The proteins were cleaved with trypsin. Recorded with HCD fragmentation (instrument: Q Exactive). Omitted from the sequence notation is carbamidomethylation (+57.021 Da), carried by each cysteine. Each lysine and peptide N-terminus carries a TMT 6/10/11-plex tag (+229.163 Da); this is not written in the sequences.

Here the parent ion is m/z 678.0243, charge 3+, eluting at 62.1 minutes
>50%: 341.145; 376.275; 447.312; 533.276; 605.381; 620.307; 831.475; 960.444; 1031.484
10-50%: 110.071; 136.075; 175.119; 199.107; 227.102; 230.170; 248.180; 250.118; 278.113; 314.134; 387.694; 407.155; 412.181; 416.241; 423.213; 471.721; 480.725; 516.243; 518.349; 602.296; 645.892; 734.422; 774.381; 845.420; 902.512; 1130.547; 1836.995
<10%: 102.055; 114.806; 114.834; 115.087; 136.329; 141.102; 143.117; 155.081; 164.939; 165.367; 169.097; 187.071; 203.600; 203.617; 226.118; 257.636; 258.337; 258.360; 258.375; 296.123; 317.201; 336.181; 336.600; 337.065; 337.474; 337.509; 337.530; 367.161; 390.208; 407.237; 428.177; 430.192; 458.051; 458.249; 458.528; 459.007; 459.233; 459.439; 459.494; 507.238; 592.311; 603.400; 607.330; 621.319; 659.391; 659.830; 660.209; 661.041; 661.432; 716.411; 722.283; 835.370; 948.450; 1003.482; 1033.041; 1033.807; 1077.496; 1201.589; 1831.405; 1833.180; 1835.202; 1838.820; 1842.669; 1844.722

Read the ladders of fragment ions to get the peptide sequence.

The precursor ion at m/z 678.0243 carries charge 3+, so its neutral mass is 2031.051 Da.

We read the y series from the C-terminus, starting from water plus a proton (19.018):
y1 376.275: +357.257 = K(+229.16)
y2 447.312: +71.037 = A
y3 518.349: +71.037 = A
y4 605.381: +87.032 = S
y5 734.422: +129.041 = E
y6 831.475: +97.053 = P
y7 902.512: +71.037 = A
Delta (MH+ - last y): 1129.55 = a gap, left open

Starting from a proton (1.007), the b series reads from the N-terminus:
b1 317.201: +316.194 = S with the terminal +229.16
b3 533.276: +216.075 = tentatively D + T, or E + S, order unknown
b4 620.307: +87.031 = S
b6 774.381: +154.074 = tentatively G + P, order unknown
b7 845.420: +71.039 = A
b8 960.444: +115.024 = D
b9 1031.484: +71.040 = A
b10 1130.547: +99.063 = V
b11 1201.589: +71.042 = A

These steps get as far as S(216.075 Da)S(154.074 Da)ADAVAPESAAK, leaving the gaps open.

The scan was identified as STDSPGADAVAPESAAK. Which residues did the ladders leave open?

TD weighs 216.075, for the gap of 216.075.
PG weighs 154.074, for the gap of 154.074.
Total: 2031.053 Da calculated, 2031.051 Da from the precursor.

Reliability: 99%
Assignments: 376.275: y_1+ | 447.312: y_2+ | 518.349: y_3+ | 605.381: y_4+ | 734.422: y_5+ | 831.475: y_6+ | 416.241: y_6++ | 902.512: y_7+ | 317.201: b_1+ | 533.276: b_3+ | 620.307: b_4+ | 774.381: b_6+ | 845.420: b_7+ | 960.444: b_8+ | 1031.484: b_9+ | 1130.547: b_10+ | 1201.589: b_11+ | 716.411: y_5-H2O+ | 407.237: y_6-H2O++ | 602.296: b_4-H2O+ | 592.311: a_4+ | 1003.482: a_9+ | 141.102: internal AP-CO | 155.081: internal PG | 169.097: internal AP | 187.071: internal AD | 199.107: internal PE-CO | 226.118: internal PGA | 227.102: internal PE | 296.123: internal PES-H2O | 314.134: internal PES | 341.145: internal PGAD | 412.181: internal PGADA | 102.055: E immonium | 230.170: tag ion